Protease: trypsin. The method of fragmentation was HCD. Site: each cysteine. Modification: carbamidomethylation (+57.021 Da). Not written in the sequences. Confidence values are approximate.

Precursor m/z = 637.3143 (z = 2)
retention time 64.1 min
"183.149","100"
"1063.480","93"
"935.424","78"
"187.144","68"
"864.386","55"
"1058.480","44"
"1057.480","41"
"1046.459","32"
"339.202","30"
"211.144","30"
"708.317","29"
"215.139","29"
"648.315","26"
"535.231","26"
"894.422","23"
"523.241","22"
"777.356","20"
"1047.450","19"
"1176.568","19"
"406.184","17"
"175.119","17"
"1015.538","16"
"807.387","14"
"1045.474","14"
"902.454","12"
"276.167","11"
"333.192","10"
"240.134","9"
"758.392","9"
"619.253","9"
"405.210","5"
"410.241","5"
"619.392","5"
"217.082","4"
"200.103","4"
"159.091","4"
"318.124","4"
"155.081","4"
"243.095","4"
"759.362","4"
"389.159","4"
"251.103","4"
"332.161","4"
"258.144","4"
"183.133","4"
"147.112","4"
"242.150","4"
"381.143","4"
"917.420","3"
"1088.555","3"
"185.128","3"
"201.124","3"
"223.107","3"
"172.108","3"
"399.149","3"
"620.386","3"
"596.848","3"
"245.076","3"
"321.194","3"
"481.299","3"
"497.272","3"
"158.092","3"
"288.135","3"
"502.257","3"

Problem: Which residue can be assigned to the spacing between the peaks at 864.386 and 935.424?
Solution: The match is alanine (A): gap 71.038, residue mass 71.037.

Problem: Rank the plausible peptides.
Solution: PIQASEIEACR
Match probability: 99%

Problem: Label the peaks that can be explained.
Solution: {"y1-NH3": 158.092, "int(QA-CO)": 172.108, "y1": 175.119, "a2": 183.149, "int(QA)": 200.103, "b2": 211.144, "int(SE)": 217.082, "int(IQ)": 242.150, "y2-NH3": 318.124, "b3-H2O": 321.194, "b3": 339.202, "y3-NH3": 389.159, "y3": 406.184, "b4": 410.241, "b5": 497.272, "y9-H2O²⁺": 523.241, "y4": 535.231, "y5": 648.315, "y6": 777.356, "y7": 864.386, "y8-H2O": 917.420, "y8": 935.424, "y9-H2O": 1045.474, "y9-NH3": 1046.459, "y9": 1063.480, "y10": 1176.568}